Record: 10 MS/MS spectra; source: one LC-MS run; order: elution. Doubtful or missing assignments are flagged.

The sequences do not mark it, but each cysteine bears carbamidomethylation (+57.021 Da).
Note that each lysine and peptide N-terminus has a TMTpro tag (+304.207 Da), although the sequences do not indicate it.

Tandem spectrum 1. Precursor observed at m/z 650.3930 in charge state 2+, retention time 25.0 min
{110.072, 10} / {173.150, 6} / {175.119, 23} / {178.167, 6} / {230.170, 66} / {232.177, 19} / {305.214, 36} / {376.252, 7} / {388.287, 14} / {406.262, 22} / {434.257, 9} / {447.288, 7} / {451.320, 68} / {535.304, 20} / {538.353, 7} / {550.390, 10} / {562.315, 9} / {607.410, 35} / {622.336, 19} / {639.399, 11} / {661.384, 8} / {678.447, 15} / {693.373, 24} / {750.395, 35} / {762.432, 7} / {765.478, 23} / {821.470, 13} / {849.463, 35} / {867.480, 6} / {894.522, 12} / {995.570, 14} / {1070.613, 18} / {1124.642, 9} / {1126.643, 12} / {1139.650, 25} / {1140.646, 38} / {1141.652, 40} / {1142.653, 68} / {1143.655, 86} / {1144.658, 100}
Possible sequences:
1. TESAGVK: 0.95
Ions assigned: y1 +K 451.320 | y2 +V 550.390 | y3 +G 607.410 | y4 +A 678.447 | y5 +S 765.478 | y6 +E 894.522 | b1 +T 406.262 | b2 +E 535.304 | b3 +S 622.336 | b4 +A 693.373 | b5 +G 750.395 | b6 +V 849.463 | a6 821.470 | whole tag 305.214

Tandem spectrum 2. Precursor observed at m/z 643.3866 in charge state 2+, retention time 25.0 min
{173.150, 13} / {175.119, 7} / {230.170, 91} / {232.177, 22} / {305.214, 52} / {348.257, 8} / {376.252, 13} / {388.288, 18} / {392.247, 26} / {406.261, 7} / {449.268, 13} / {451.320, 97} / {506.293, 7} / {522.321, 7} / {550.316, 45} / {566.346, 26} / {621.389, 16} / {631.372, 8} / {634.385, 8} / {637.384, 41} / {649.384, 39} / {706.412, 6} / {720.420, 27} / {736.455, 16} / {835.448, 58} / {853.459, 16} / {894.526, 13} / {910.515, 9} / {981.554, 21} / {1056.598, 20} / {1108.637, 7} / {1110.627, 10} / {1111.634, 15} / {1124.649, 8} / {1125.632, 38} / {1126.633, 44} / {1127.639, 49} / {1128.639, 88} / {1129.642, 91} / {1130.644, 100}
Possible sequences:
1. SGTVADK: 0.95
Ions assigned: y1 +K 451.320 | y2 +D 566.346 | y3 +A 637.384 | y4 +V 736.455 | y6 +GT 894.526 | b1 +S 392.247 | b2 +G 449.268 | b3 +T 550.316 | b4 +V 649.384 | b5 +A 720.420 | b6 +D 835.448 | b4-H2O 631.372 | a3 522.321 | a4 621.389 | parent-H2O++ 634.385 | whole tag 305.214

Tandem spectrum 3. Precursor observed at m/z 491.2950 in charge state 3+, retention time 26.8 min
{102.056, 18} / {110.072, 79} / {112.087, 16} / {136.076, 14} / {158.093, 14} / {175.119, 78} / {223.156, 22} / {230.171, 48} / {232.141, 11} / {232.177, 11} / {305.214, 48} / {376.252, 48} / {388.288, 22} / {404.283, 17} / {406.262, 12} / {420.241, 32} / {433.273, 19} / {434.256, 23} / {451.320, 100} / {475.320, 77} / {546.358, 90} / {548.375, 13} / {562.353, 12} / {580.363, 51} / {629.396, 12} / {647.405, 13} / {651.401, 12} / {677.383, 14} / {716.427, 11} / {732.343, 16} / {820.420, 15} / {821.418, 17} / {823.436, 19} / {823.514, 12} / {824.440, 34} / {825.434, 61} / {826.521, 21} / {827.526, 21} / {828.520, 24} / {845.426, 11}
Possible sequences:
1. AVATSSAEK: 0.90
Ions assigned: y1 +K 451.320 | y2 +E 580.363 | y3 +A 651.401 | b1 +A 376.252 | b2 +V 475.320 | b3 +A 546.358 | b4 +T 647.405 | y2-H2O 562.353 | b4-H2O 629.396 | b5-H2O 716.427 | imm(E) 102.056 | whole tag 305.214

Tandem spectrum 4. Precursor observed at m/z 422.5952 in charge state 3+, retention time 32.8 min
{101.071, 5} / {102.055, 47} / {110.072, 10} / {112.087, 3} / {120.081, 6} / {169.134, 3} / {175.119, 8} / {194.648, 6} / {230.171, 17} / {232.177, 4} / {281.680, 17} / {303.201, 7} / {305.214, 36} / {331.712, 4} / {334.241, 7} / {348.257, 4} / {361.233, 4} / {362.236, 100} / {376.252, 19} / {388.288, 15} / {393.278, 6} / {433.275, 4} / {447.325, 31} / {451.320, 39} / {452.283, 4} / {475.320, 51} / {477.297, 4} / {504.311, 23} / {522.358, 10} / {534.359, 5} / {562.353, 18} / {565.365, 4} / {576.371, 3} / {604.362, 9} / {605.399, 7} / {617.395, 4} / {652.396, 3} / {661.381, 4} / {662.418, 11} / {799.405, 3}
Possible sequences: none found

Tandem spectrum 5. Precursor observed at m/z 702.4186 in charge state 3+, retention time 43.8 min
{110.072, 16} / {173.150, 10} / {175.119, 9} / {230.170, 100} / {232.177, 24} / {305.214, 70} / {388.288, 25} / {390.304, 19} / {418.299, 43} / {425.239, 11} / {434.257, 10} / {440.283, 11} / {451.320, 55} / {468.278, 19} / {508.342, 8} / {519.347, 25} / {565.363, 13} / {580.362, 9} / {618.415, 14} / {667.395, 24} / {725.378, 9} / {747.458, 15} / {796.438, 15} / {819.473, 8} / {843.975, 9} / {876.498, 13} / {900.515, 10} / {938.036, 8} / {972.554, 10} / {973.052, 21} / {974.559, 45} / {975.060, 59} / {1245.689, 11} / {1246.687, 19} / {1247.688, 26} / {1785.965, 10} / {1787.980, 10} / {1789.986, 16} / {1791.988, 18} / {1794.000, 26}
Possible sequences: none found
Seems to contain ions of: LTVEEKESEK, 3+, precursor 702.08. Ions: y1 451.320 | b2 519.347 | y2 580.362 | b3 618.415 | y3 667.395 | b4 747.458 | y4 796.438 | b5 876.498

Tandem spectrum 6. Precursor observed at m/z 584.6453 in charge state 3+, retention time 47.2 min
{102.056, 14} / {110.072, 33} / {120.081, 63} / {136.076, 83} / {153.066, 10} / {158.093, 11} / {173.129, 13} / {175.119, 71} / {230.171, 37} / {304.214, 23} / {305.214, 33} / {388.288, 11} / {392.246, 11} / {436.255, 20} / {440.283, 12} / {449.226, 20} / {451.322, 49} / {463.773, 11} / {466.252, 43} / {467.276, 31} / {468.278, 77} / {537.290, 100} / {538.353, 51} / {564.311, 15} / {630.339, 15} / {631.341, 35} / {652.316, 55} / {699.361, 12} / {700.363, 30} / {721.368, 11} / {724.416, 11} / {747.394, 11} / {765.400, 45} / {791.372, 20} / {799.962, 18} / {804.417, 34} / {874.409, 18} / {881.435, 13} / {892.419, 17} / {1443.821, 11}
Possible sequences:
1. MQTSEFGESK: 0.85
2. another sequence or form: 0.15
Ions assigned: y1 +K 451.322 | y2 +S 538.353 | y4 +GE 724.416 | b1 +M 436.255 | b2 +Q 564.311 | b5 +TSE 881.435 | imm(E) 102.056 | imm(F) 120.081 | whole tag 305.214

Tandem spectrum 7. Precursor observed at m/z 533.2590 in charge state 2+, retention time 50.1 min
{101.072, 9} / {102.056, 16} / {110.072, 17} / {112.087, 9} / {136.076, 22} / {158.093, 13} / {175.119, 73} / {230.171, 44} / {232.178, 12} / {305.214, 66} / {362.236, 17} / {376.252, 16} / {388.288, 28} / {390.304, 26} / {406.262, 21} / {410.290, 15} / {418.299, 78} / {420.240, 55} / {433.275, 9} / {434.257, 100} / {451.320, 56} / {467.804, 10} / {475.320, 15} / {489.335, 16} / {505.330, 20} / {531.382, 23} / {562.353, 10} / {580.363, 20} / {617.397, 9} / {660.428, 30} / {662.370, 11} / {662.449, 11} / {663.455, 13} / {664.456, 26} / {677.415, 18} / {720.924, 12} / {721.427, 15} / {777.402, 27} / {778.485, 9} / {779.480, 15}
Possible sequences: not identified

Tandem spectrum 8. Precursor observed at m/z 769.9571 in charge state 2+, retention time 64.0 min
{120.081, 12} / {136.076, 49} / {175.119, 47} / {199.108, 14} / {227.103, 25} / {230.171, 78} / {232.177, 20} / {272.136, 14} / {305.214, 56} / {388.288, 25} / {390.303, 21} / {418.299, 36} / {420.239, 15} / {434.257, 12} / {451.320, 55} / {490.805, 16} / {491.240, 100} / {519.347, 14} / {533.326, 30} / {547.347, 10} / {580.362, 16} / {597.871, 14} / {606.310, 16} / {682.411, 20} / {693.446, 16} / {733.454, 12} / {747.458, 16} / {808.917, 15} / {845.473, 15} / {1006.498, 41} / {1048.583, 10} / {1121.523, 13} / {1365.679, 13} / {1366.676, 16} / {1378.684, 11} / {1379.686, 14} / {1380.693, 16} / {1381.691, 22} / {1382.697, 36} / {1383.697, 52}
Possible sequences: no peptide assigned
Seems to contain ions of: IDITVSDAMNR, 2+, precursor 769.91. Ions: y1 175.119 | y4 491.240 | b2 533.326 | b4 747.458 | y9 1006.498 | b7 1048.583 | y10 1121.523

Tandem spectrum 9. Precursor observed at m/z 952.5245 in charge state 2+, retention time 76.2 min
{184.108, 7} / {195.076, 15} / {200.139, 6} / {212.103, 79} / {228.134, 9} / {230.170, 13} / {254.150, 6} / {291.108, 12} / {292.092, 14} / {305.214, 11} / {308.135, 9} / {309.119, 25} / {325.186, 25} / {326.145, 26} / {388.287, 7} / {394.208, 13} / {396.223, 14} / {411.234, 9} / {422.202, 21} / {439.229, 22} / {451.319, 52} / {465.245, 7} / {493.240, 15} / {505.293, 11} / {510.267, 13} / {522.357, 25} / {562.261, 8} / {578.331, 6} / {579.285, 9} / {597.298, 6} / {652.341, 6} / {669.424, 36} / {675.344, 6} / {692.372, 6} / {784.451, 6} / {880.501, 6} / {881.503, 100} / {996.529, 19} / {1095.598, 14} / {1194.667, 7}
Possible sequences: no peptide assigned

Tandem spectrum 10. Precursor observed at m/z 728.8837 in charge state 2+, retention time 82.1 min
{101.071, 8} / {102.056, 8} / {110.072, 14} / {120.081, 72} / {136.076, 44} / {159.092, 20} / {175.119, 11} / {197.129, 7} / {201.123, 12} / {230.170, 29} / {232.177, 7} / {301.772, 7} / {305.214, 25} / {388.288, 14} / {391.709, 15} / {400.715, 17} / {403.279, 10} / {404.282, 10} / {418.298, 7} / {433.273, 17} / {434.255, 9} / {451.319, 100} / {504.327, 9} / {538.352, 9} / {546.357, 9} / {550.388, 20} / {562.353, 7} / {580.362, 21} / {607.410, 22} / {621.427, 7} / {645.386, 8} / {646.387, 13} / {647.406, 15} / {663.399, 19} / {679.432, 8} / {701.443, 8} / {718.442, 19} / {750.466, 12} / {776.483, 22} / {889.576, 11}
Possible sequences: not identified

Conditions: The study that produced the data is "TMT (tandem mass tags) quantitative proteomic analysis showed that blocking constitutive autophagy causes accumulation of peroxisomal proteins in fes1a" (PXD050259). The sample material stems from Arabidopsis thaliana. Recorded for this sample: material: seedlings; medium: MS solid medium. Digested with trypsin. The measurements used Q Exactive HF as the mass spectrometer and HCD for fragmentation.